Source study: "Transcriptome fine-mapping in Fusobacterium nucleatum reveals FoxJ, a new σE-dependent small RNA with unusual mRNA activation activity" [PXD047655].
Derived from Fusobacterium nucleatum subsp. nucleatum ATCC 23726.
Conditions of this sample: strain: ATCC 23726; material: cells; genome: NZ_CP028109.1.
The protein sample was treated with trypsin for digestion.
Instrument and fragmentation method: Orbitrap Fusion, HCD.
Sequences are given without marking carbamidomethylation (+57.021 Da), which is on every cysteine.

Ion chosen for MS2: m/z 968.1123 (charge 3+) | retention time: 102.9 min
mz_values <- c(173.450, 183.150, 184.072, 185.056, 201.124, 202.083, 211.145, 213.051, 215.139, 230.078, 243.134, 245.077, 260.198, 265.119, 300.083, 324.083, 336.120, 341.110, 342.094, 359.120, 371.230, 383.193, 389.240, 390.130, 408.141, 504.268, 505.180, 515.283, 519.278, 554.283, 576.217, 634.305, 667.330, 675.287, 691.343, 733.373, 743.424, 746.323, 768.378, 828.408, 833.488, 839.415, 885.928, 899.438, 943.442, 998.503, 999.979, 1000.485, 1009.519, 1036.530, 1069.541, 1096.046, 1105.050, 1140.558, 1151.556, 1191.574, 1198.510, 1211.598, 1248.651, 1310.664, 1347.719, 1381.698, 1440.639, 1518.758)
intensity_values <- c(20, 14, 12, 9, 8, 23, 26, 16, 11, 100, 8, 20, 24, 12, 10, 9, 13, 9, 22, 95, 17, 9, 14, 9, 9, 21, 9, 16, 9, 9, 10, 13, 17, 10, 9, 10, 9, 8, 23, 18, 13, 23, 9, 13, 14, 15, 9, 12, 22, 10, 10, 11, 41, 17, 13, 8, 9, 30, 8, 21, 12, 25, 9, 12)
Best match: NDEYGDPLIN[Deamidated]DHHAVAMGLATYDELK
Estimated confidence: confident
Molecular formula: C126H188N32O45S
Share of listed intensity explained: 75%
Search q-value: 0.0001
Taxon: Fusobacterium nucleatum
Precursor neutral mass: 2901.315 Da
Marked peaks: 230.078 = b2, 359.120 = b3, 1105.050 = y20++, 1211.598 = y11, 211.145 = internal PL, 1381.698 = y13, 260.198 = y2, 202.083 = a2, 768.378 = y6, 839.415 = y7, 1009.519 = y9, 342.094 = b3-NH3, 504.268 = y4, 1310.664 = y12, 245.077 = internal DE, 828.408 = y15++, 371.230 = y3-H2O, 667.330 = y5, 1140.558 = y10, 213.051 = b2-NH3, 183.150 = internal PL-CO, 389.240 = y3, 943.442 = y17++, 336.120 = internal YGD, 1518.758 = y14, 1000.485 = y18++ isotope, 265.119 = internal TY, 1096.046 = y20-H2O++, 215.139 = internal EL-CO, 390.130 = internal DEY-H2O, 691.343 = internal PLIN[Deamidated]DH, 341.110 = b3-H2O, 408.141 = internal DEY, 383.193 = internal GDPL, 505.180 = internal N[Deamidated]DHH, 885.928 = y16++, 554.283 = internal PLIN[Deamidated]D, 999.979 = y18++, 243.134 = internal EL